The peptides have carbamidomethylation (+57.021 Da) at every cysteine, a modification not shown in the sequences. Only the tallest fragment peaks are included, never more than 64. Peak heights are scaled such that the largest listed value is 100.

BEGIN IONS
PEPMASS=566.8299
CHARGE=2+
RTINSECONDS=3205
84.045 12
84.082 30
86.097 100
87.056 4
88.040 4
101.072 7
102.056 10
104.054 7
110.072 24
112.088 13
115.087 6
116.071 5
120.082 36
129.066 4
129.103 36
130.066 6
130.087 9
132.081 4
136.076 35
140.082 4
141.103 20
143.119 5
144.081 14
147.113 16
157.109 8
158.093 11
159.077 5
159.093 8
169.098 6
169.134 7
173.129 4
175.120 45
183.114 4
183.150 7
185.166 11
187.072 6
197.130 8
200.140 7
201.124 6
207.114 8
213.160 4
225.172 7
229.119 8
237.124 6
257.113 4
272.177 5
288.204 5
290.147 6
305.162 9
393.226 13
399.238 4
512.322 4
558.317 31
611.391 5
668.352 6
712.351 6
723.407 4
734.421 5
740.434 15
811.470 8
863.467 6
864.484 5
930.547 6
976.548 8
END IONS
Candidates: {"RLEIVEAFR": "99%"}
PTMs: none
Precursor error: +4.6 ppm
Explained intensity: 51%
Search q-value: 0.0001
Observed mass: 1131.645 Da
Matched peaks: Imm-E-H2O 84.045 | Imm-L/I 86.097 | Imm-E 102.056 | Imm-R-NH3 112.088 | Imm-F 120.082 | y1-H2O 157.109 | y1-NH3 158.093 | y1 175.120 | int. IV-CO 185.166 | int. VE-CO 201.124 | int. IV 213.160 | int. VE 229.119 | y2-NH3 305.162 | y3 393.226 | b3 399.238 | b4 512.322 | parent-NH3++ 558.317 | b5 611.391 | b6-NH3 723.407 | y6 734.421 | b6 740.434 | b7 811.470 | y7 863.467 | y8 976.548

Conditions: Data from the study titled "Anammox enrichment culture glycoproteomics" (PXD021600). Organisms in this study: Candidatus Kuenenia stuttgartensis and Candidatus Brocadia sapporoensis. Recorded for this sample: material: enrichment culture biomass. Proteolytic enzyme: trypsin. Note that the data were acquired on Q Exactive with HCD fragmentation.